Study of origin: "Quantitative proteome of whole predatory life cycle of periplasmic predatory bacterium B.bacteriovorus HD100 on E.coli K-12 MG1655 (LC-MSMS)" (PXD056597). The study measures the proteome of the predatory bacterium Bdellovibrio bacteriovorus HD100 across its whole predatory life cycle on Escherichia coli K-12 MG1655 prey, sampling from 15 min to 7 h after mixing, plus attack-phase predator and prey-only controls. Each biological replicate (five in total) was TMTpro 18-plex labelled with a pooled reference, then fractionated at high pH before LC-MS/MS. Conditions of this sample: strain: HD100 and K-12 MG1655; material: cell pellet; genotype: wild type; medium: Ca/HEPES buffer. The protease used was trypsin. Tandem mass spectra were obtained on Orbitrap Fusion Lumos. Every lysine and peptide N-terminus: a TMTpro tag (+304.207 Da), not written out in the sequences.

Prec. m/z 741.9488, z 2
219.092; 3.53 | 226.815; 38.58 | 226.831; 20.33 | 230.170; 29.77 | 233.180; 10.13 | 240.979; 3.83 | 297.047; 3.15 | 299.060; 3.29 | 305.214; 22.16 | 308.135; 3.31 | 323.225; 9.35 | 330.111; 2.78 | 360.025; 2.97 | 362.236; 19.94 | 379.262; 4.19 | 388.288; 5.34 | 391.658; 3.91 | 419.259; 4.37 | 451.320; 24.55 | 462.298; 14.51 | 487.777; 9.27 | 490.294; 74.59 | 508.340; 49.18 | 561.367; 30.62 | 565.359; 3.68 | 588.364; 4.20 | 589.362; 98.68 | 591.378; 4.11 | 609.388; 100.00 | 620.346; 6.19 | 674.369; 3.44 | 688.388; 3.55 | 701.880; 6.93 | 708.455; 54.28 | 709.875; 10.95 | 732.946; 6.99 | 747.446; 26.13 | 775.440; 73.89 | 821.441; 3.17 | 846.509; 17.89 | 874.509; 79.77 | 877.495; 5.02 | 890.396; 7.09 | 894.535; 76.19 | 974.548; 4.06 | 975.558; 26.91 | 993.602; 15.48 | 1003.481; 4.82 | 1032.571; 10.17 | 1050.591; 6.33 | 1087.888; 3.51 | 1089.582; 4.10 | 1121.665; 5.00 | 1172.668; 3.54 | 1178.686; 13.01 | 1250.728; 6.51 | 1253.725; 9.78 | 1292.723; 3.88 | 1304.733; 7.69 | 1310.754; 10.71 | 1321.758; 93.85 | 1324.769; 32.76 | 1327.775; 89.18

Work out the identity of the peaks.
* 451.320 = y1 +K
* 508.340 = y2 +G
* 609.388 = y3 +T
* 708.455 = y4 +V
* 894.535 = y5 +W
* 993.602 = y6 +V
* 1121.665 = y7 +Q
* 362.236 = b1 +G
* 490.294 = b2 +Q
* 589.362 = b3 +V
* 775.440 = b4 +W
* 874.509 = b5 +V
* 975.558 = b6 +T
* 1032.571 = b7 +G
* 591.378 = y3-H2O
* 462.298 = a2
* 561.367 = a3
* 747.446 = a4
* 846.509 = a5
* 732.946 = precursor-H2O++
* 305.214 = intact tag

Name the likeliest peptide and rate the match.
GQVWVTGK, confident, 99%